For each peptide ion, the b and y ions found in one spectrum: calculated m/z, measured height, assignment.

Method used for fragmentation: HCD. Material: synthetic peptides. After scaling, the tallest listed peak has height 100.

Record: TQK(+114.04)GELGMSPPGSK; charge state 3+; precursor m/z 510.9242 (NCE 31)
147.113; 9 "y1" / 230.114; 20 "b2" / 234.145; 2 "y2" / 243.140; 19 "y5^2" / 286.656; 9 "y6^2" / 291.166; 3 "y3" / 329.661; 2 "b5^2" / 352.176; 2 "y7^2" /
386.203; 3 "b6^2" / 388.219; 33 "y4" / 414.714; 4 "b7^2" / 472.251; 8 "b3" / 485.272; 100 "y5" / 529.273; 2 "b4" / 572.304; 83 "y6" / 651.330; 12 "y12^2" /
658.315; 15 "b5" / 703.344; 22 "y7" / 715.359; 4 "y13^2" / 760.366; 52 "y8" / 771.400; 7 "b6" / 828.421; 20 "b7" / 873.450; 6 "y9" / 959.461; 3 "b8" /
1046.494; 2 "b9" / 1059.514; 2 "y11"

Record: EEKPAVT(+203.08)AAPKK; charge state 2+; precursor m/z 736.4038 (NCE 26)
147.113; 10 "y1" / 259.092; 7 "b2" / 372.261; 18 "y3" / 387.187; 12 "b3" / 443.298; 3 "y4" / 543.314; 3 "y9^2" / 607.361; 38 "y10^2" / 663.351; 4 "b11^2" /
671.882; 15 "y11^2" / 818.462; 9 "y6" / 988.567; 5 "y8" / 1085.620; 100 "y9"

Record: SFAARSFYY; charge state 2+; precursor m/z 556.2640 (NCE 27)
182.081; 32 "y1" / 235.108; 24 "b2" / 306.145; 6 "b3" / 345.145; 16 "y2" / 465.727; 3 "b8^2" / 533.283; 6 "b5" / 620.315; 4 "b6" / 735.346; 5 "y5" /
767.383; 38 "b7" / 806.383; 22 "y6" / 877.420; 100 "y7" / 930.447; 43 "b8" / 1024.489; 1 "y8"

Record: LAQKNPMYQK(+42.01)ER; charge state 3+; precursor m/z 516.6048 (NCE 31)
175.119; 7 "y1" / 185.128; 16 "b2" / 301.666; 2 "y4^2" / 304.162; 6 "y2" / 313.187; 4 "b3" / 326.692; 10 "b6^2" / 383.198; 4 "y5^2" / 441.282; 4 "b4" /
474.267; 22 "y3" / 497.245; 11 "y7^2" / 554.266; 2 "y8^2" / 555.325; 33 "b5" / 602.326; 43 "y4" / 618.314; 11 "y9^2" / 652.378; 4 "b6" / 682.343; 5 "y10^2" /
717.862; 14 "y11^2" / 765.389; 100 "y5" / 783.418; 8 "b7" / 896.429; 6 "y6" / 946.482; 2 "b8" / 993.482; 42 "y7" / 1107.525; 20 "y8" / 1235.620; 3 "y9"